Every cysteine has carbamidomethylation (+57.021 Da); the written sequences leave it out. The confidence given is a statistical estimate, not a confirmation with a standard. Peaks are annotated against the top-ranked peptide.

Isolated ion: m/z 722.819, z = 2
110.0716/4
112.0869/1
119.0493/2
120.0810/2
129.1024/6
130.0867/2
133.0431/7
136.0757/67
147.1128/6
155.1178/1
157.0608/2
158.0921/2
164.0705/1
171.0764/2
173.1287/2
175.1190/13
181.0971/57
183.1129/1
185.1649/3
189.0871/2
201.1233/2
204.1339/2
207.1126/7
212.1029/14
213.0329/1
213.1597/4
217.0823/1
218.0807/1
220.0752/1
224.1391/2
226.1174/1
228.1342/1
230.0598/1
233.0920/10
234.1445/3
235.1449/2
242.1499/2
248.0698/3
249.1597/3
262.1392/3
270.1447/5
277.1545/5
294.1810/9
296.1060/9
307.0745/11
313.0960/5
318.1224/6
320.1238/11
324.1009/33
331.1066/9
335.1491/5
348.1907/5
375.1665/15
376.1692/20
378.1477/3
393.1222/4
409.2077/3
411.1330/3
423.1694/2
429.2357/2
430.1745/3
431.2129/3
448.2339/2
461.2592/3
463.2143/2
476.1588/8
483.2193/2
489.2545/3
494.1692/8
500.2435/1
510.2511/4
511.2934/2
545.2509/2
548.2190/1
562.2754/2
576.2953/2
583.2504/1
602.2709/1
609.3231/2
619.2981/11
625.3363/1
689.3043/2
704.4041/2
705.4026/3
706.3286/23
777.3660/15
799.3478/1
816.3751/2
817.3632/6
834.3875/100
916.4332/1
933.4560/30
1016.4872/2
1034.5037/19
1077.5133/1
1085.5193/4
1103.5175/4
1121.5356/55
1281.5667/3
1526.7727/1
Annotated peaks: {"y1 +R": 175.1190, "y2 +C": 335.1491, "y3 +L": 448.2339, "y4 +N": 562.2754, "y5 +G": 619.2981, "y6 +S": 706.3286, "y7 +A": 777.3660, "y8 +G": 834.3875, "y9 +V": 933.4560, "y10 +T": 1034.5037, "y11 +S": 1121.5356, "y12 +C": 1281.5667, "b2 +YC": 324.1009, "b3 +S": 411.1330, "y1-NH3": 158.0921, "y2-NH3": 318.1224, "y4-NH3": 545.2509, "y5-NH3": 602.2709, "y6-NH3": 689.3043, "y8-H2O": 816.3751, "y8-NH3": 817.3632, "y9-NH3": 916.4332, "y10-H2O": 1016.4872, "y11-H2O": 1103.5175, "b3-H2O": 393.1222, "b4-H2O": 494.1692, "a2": 296.1060, "internal-ST-H2O": 171.0764, "internal-TV-CO": 173.1287, "internal-TV-H2O": 183.1129, "internal-ST": 189.0871, "internal-TV": 201.1233, "internal-CS-CO": 220.0752, "internal-NL": 228.1342, "internal-CS-H2O": 230.0598, "internal-CS": 248.0698, "imm R-NH3": 112.0869, "imm C(cam)": 133.0431, "imm Y": 136.0757}
Top candidate: YCSTVGASGNLCR (almost certain, 99%)
Modifications: only the fixed ones
Calculated mass: 1443.6235 Da
Matched intensity: 60%
Neutral mass: 1443.623 Da

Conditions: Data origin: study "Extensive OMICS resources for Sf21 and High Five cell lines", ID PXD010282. Organisms in this study: Spodoptera frugiperda and Trichoplusia ni. Conditions of this sample: strain: Sf21; material: cells; extract: tryptic peptides, high pH reversed-phase prefractionated; method: MaxQuant Andromeda peak list, HCD FTMS. Proteins were proteolysed with trypsin. Fragment peaks have been charge-reduced to 1+ wherever their charge could be determined.